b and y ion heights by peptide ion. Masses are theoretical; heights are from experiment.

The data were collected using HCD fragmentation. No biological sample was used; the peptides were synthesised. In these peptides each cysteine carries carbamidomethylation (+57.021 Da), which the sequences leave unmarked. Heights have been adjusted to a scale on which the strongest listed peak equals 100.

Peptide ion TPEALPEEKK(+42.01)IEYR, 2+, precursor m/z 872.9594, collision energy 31
```text
175.119 1 (y1)
199.108 8 (b2)
328.150 7 (b3)
338.182 7 (y2)
399.187 29 (b4)
467.225 1 (y3)
512.271 10 (b5)
580.309 2 (y4)
617.327 17 (y9++)
673.869 5 (y10++)
709.388 4 (y11++)
750.414 2 (y5)
773.909 2 (y12++)
822.436 6 (y13++)
878.509 5 (y6)
1007.552 5 (y7)
1136.595 3 (y8)
1233.647 100 (y9)
1346.731 8 (y10)
1417.769 5 (y11)
1546.811 3 (y12)
```

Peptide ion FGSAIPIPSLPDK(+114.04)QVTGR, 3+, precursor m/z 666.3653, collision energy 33
```text
175.119 1 (y1)
205.097 11 (b2)
232.140 2 (y2)
292.129 13 (b3)
333.188 5 (y3)
363.166 20 (b4)
432.257 4 (y4)
459.244 2 (y7++)
476.250 7 (b5)
507.770 32 (y8++)
560.315 7 (y5)
564.312 16 (y9++)
573.303 2 (b6)
656.354 100 (y11++)
686.387 2 (b7)
712.896 3 (y12++)
761.423 7 (y13++)
802.453 14 (y6)
817.965 3 (y14++)
917.480 6 (y7)
1014.533 83 (y8)
1127.617 7 (y9)
1214.649 8 (y10)
1311.702 55 (y11)
1521.838 4 (y13)
```

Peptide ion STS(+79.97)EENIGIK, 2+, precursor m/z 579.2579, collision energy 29
```text
147.113 75 (y1)
189.087 65 (b2)
260.197 13 (y2)
317.218 79 (y3)
430.302 23 (y4)
544.345 51 (y5)
673.388 100 (y6)
802.430 55 (y7)
969.429 89 (y8)
```

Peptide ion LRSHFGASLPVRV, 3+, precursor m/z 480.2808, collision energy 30
```text
118.086 6 (y1)
235.658 20 (y4++)
247.645 10 (b4++)
274.187 2 (y2)
292.200 2 (y5++)
321.180 12 (b5++)
349.690 51 (b6++)
373.256 6 (y3)
385.209 32 (b7++)
428.725 35 (b8++)
470.309 100 (y4)
485.267 4 (b9++)
494.283 65 (b4)
583.393 13 (y5)
641.352 4 (b5)
670.425 32 (y6)
698.373 3 (b6)
741.462 14 (y7)
769.410 5 (b7)
798.483 31 (y8)
856.442 7 (b8)
945.552 3 (y9)
```